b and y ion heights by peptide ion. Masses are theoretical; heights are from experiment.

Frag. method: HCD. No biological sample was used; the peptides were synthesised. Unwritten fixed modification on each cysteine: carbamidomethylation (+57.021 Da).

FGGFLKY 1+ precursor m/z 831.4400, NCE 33
m/z 205.097 intensiteit 160 [b2]
m/z 262.119 intensiteit 1000 [b3]
m/z 310.176 intensiteit 730 [y2]
m/z 409.187 intensiteit 640 [b4]
m/z 423.260 intensiteit 180 [y3]
m/z 522.271 intensiteit 220 [b5]
m/z 570.329 intensiteit 40 [y4]
m/z 627.350 intensiteit 50 [y5]
m/z 650.366 intensiteit 80 [b6]
m/z 684.372 intensiteit 40 [y6]

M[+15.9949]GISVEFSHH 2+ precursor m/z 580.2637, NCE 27
m/z 156.077 intensiteit 230 [y1]
m/z 205.064 intensiteit 350 [b2]
m/z 293.136 intensiteit 80 [y2]
m/z 318.148 intensiteit 1000 [b3]
m/z 378.177 intensiteit 10 [y6 2+]
m/z 380.168 intensiteit 110 [y3]
m/z 405.180 intensiteit 80 [b4]
m/z 421.693 intensiteit 40 [y7 2+]
m/z 478.235 intensiteit 40 [y8 2+]
m/z 504.249 intensiteit 20 [b5]
m/z 506.746 intensiteit 10 [y9 2+]
m/z 527.236 intensiteit 150 [y4]
m/z 633.291 intensiteit 20 [b6]
m/z 656.279 intensiteit 230 [y5]
m/z 755.347 intensiteit 120 [y6]
m/z 842.379 intensiteit 610 [y7]
m/z 955.463 intensiteit 50 [y8]
m/z 1004.451 intensiteit 20 [b9]
m/z 1012.485 intensiteit 50 [y9]

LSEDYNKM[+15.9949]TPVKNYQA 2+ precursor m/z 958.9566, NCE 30
m/z 201.123 intensiteit 360 [b2]
m/z 218.114 intensiteit 650 [y2]
m/z 330.166 intensiteit 60 [b3]
m/z 381.177 intensiteit 340 [y3]
m/z 445.193 intensiteit 540 [b4]
m/z 495.220 intensiteit 130 [y4]
m/z 499.218 intensiteit 30 [b8 2+]
m/z 534.263 intensiteit 170 [y9 2+]
m/z 608.256 intensiteit 200 [b5]
m/z 623.315 intensiteit 940 [y5]
m/z 655.332 intensiteit 60 [y11 2+]
m/z 711.850 intensiteit 80 [b12 2+]
m/z 736.864 intensiteit 300 [y12 2+]
m/z 768.872 intensiteit 370 [b13 2+]
m/z 794.377 intensiteit 230 [y13 2+]
m/z 819.436 intensiteit 1000 [y7]
m/z 850.394 intensiteit 620 [b7]
m/z 858.898 intensiteit 260 [y14 2+]
m/z 902.415 intensiteit 150 [y15 2+]
m/z 914.433 intensiteit 320 [b15 2+]
m/z 920.484 intensiteit 310 [y8]
m/z 997.430 intensiteit 180 [b8]
m/z 1067.519 intensiteit 190 [y9]
m/z 1098.477 intensiteit 410 [b9]
m/z 1195.614 intensiteit 170 [y10]
m/z 1294.598 intensiteit 270 [b11]
m/z 1309.657 intensiteit 150 [y11]
m/z 1422.693 intensiteit 110 [b12]
m/z 1472.720 intensiteit 60 [y12]
m/z 1536.736 intensiteit 60 [b13]
m/z 1587.747 intensiteit 40 [y13]
m/z 1699.800 intensiteit 30 [b14]

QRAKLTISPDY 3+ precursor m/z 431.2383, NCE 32
m/z 182.081 intensiteit 1000 [y1]
m/z 285.167 intensiteit 50 [b2]
m/z 297.108 intensiteit 90 [y2]
m/z 299.195 intensiteit 40 [b5 2+]
m/z 349.719 intensiteit 70 [b6 2+]
m/z 356.204 intensiteit 30 [b3]
m/z 394.161 intensiteit 40 [y3]
m/z 406.261 intensiteit 70 [b7 2+]
m/z 449.777 intensiteit 140 [b8 2+]
m/z 484.299 intensiteit 130 [b4]
m/z 498.303 intensiteit 60 [b9 2+]
m/z 555.817 intensiteit 220 [b10 2+]
m/z 597.383 intensiteit 170 [b5]
m/z 698.431 intensiteit 130 [b6]
m/z 811.515 intensiteit 130 [b7]
m/z 898.547 intensiteit 110 [b8]

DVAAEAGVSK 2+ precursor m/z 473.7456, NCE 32
m/z 147.113 intensiteit 60 [y1]
m/z 215.103 intensiteit 560 [b2]
m/z 234.145 intensiteit 180 [y2]
m/z 286.140 intensiteit 150 [b3]
m/z 333.213 intensiteit 60 [y3]
m/z 357.177 intensiteit 40 [b4]
m/z 366.698 intensiteit 10 [y8 2+]
m/z 390.235 intensiteit 160 [y4]
m/z 461.272 intensiteit 240 [y5]
m/z 590.314 intensiteit 250 [y6]
m/z 661.352 intensiteit 370 [y7]
m/z 732.389 intensiteit 1000 [y8]

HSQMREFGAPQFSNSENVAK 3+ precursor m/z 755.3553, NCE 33
m/z 147.113 intensiteit 470 [y1]
m/z 216.134 intensiteit 30 [y4 2+]
m/z 218.150 intensiteit 510 [y2]
m/z 225.098 intensiteit 440 [b2]
m/z 317.218 intensiteit 130 [y3]
m/z 385.174 intensiteit 40 [b6 2+]
m/z 431.261 intensiteit 170 [y4]
m/z 487.219 intensiteit 210 [b8 2+]
m/z 522.738 intensiteit 580 [b9 2+]
m/z 560.304 intensiteit 40 [y5]
m/z 571.264 intensiteit 190 [b10 2+]
m/z 610.799 intensiteit 440 [y11 2+]
m/z 635.293 intensiteit 650 [b11 2+]
m/z 640.298 intensiteit 50 [b5]
m/z 647.336 intensiteit 180 [y6]
m/z 708.828 intensiteit 170 [b12 2+]
m/z 752.344 intensiteit 140 [b13 2+]
m/z 761.379 intensiteit 210 [y7]
m/z 769.341 intensiteit 50 [b6]
m/z 809.365 intensiteit 130 [b14 2+]
m/z 848.411 intensiteit 480 [y8]
m/z 917.402 intensiteit 260 [b16 2+]
m/z 973.431 intensiteit 150 [b8]
m/z 974.424 intensiteit 290 [b17 2+]
m/z 995.479 intensiteit 540 [y9]
m/z 1020.484 intensiteit 150 [y18 2+]
m/z 1044.468 intensiteit 1000 [b9]
m/z 1059.477 intensiteit 50 [b19 2+]
m/z 1064.000 intensiteit 300 [y19 2+]
m/z 1123.538 intensiteit 120 [y10]
m/z 1220.591 intensiteit 210 [y11]
m/z 1269.579 intensiteit 110 [b11]

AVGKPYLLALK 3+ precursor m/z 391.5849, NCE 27
m/z 147.113 intensiteit 180 [y1]
m/z 171.113 intensiteit 170 [b2]
m/z 260.197 intensiteit 90 [y2]
m/z 331.234 intensiteit 180 [y3]
m/z 409.263 intensiteit 490 [y7 2+]
m/z 444.318 intensiteit 190 [y4]
m/z 473.310 intensiteit 30 [y8 2+]
m/z 501.821 intensiteit 50 [y9 2+]
m/z 551.355 intensiteit 50 [y10 2+]
m/z 557.402 intensiteit 110 [y5]
m/z 616.345 intensiteit 80 [b6]
m/z 720.465 intensiteit 80 [y6]
m/z 729.429 intensiteit 60 [b7]
m/z 817.518 intensiteit 1000 [y7]

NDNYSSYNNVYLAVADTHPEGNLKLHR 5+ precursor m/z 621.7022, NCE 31
m/z 175.119 intensiteit 130 [y1]
m/z 230.077 intensiteit 180 [b2]
m/z 312.178 intensiteit 40 [y2]
m/z 344.120 intensiteit 100 [b3]
m/z 425.262 intensiteit 70 [y3]
m/z 434.574 intensiteit 40 [y11 3+]
m/z 472.916 intensiteit 40 [y12 3+]
m/z 496.595 intensiteit 120 [y13 3+]
m/z 507.183 intensiteit 140 [b4]
m/z 529.618 intensiteit 230 [y14 3+]
m/z 532.304 intensiteit 290 [y9 2+]
m/z 553.297 intensiteit 210 [y15 3+]
m/z 590.992 intensiteit 100 [y16 3+]
m/z 594.215 intensiteit 20 [b5]
m/z 600.833 intensiteit 150 [y10 2+]
m/z 645.346 intensiteit 50 [y17 3+]
m/z 651.357 intensiteit 230 [y11 2+]
m/z 681.247 intensiteit 30 [b6]
m/z 708.871 intensiteit 180 [y12 2+]
m/z 744.389 intensiteit 780 [y13 2+]
m/z 793.924 intensiteit 450 [y14 2+]
m/z 829.442 intensiteit 1000 [y15 2+]
m/z 837.505 intensiteit 40 [y7]
m/z 844.311 intensiteit 40 [b7]
m/z 885.984 intensiteit 190 [y16 2+]
m/z 958.354 intensiteit 60 [b8]
m/z 966.548 intensiteit 30 [y8]
m/z 967.516 intensiteit 80 [y17 2+]
m/z 1063.601 intensiteit 410 [y9]
m/z 1072.397 intensiteit 80 [b9]
m/z 1171.465 intensiteit 30 [b10]
m/z 1200.660 intensiteit 20 [y10]

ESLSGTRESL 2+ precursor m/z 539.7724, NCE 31
m/z 132.102 intensiteit 70 [y1]
m/z 217.082 intensiteit 130 [b2]
m/z 219.134 intensiteit 50 [y2]
m/z 330.166 intensiteit 30 [b3]
m/z 375.193 intensiteit 30 [y7 2+]
m/z 504.278 intensiteit 40 [y4]
m/z 605.325 intensiteit 100 [y5]
m/z 662.347 intensiteit 530 [y6]
m/z 731.368 intensiteit 130 [b7]
m/z 749.379 intensiteit 1000 [y7]
m/z 862.463 intensiteit 220 [y8]
m/z 949.495 intensiteit 50 [y9]

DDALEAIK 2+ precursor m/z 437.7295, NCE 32
m/z 147.113 intensiteit 490 [y1]
m/z 231.061 intensiteit 1000 [b2]
m/z 260.197 intensiteit 290 [y2]
m/z 287.184 intensiteit 20 [y5 2+]
m/z 302.098 intensiteit 270 [b3]
m/z 322.703 intensiteit 10 [y6 2+]
m/z 331.234 intensiteit 400 [y3]
m/z 415.182 intensiteit 30 [b4]
m/z 460.277 intensiteit 650 [y4]
m/z 544.225 intensiteit 10 [b5]
m/z 573.361 intensiteit 700 [y5]
m/z 644.398 intensiteit 880 [y6]
m/z 759.425 intensiteit 120 [y7]

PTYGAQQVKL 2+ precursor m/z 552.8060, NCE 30
m/z 132.102 intensiteit 350 [y1]
m/z 199.108 intensiteit 690 [b2]
m/z 260.197 intensiteit 580 [y2]
m/z 359.265 intensiteit 90 [y3]
m/z 362.171 intensiteit 60 [b3]
m/z 419.193 intensiteit 80 [b4]
m/z 453.756 intensiteit 70 [y8 2+]
m/z 487.259 intensiteit 70 [b9 2+]
m/z 487.324 intensiteit 50 [y4]
m/z 490.230 intensiteit 90 [b5]
m/z 504.280 intensiteit 30 [y9 2+]
m/z 615.382 intensiteit 80 [y5]
m/z 618.288 intensiteit 140 [b6]
m/z 686.420 intensiteit 90 [y6]
m/z 743.441 intensiteit 530 [y7]
m/z 746.347 intensiteit 290 [b7]
m/z 845.415 intensiteit 270 [b8]
m/z 906.504 intensiteit 1000 [y8]
m/z 1007.552 intensiteit 550 [y9]

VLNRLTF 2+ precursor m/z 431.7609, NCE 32
m/z 166.086 intensiteit 190 [y1]
m/z 213.160 intensiteit 70 [b2]
m/z 242.156 intensiteit 10 [b4 2+]
m/z 267.134 intensiteit 60 [y2]
m/z 483.304 intensiteit 130 [b4]
m/z 536.319 intensiteit 50 [y4]
m/z 596.388 intensiteit 60 [b5]
m/z 650.362 intensiteit 1000 [y5]
m/z 697.436 intensiteit 60 [b6]
m/z 763.446 intensiteit 630 [y6]

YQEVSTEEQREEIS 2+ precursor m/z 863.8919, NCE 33
m/z 106.050 intensiteit 10 [y1]
m/z 219.134 intensiteit 40 [y2]
m/z 292.129 intensiteit 1000 [b2]
m/z 421.172 intensiteit 700 [b3]
m/z 520.240 intensiteit 70 [b4]
m/z 607.272 intensiteit 10 [b5]
m/z 633.320 intensiteit 90 [y5]
m/z 690.307 intensiteit 20 [b11 2+]
m/z 754.829 intensiteit 10 [b12 2+]
m/z 761.379 intensiteit 140 [y6]
m/z 890.421 intensiteit 150 [y7]
m/z 1019.464 intensiteit 130 [y8]
m/z 1120.512 intensiteit 240 [y9]
m/z 1207.544 intensiteit 710 [y10]
m/z 1306.612 intensiteit 280 [y11]
m/z 1379.607 intensiteit 20 [b11]
m/z 1435.655 intensiteit 390 [y12]
m/z 1508.650 intensiteit 40 [b12]